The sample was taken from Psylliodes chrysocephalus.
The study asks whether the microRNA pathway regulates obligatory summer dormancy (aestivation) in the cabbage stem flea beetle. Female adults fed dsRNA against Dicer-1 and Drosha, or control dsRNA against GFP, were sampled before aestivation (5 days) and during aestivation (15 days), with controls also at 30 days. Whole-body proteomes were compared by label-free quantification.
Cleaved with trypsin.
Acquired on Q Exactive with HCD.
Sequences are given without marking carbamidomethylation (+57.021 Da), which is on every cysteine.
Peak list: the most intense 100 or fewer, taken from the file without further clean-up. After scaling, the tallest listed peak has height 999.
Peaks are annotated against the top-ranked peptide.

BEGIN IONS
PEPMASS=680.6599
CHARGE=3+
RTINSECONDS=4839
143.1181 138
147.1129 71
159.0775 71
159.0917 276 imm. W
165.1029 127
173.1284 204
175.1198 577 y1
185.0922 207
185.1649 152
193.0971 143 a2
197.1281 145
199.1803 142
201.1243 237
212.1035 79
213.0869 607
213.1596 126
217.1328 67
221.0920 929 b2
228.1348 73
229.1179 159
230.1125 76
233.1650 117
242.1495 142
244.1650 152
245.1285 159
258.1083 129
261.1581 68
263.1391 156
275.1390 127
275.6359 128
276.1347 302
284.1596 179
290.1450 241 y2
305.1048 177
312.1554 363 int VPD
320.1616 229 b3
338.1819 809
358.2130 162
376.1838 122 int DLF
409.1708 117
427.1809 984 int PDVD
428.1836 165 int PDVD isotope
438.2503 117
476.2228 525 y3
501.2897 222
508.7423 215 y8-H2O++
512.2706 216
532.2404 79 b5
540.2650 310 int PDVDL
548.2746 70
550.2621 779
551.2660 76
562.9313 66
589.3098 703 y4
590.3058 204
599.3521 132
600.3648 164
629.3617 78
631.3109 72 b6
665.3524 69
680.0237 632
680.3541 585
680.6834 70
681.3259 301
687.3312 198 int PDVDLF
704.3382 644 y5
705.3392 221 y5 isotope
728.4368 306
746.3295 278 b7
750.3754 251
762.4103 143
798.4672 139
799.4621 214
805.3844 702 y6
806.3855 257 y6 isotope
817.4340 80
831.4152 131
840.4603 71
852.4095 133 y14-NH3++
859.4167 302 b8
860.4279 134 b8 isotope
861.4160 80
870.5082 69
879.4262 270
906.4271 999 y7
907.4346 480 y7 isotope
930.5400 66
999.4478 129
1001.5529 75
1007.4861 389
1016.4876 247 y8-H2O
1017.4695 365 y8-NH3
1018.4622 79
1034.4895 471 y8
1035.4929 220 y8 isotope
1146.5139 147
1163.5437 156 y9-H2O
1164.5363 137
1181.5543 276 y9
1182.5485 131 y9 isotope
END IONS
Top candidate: YGVPDVDLFQTTDLWDR (prob. 0.99)
Mods: none | Elemental formula: C93H134N22O30 | Theoretical neutral mass: 2038.9636 Da | Error: -2.8 ppm | Intensity explained: 50% | Bond coverage: 14 of 16 | Protein match: Calponin-homology (CH) domain-containing protein (PSYICH_LOCUS6789, A0A9P0GE06) | Measured neutral mass: 2038.958 Da | Order not shown by the fragments: Y1-G2, P4-D5
Likely interfering peptide: ASPFLLQYIQESIPDYR [z=3] - b2 159.08, y2 338.18, y4 550.26, b6 629.36, y6 750.38, y7 879.43, y8 1007.49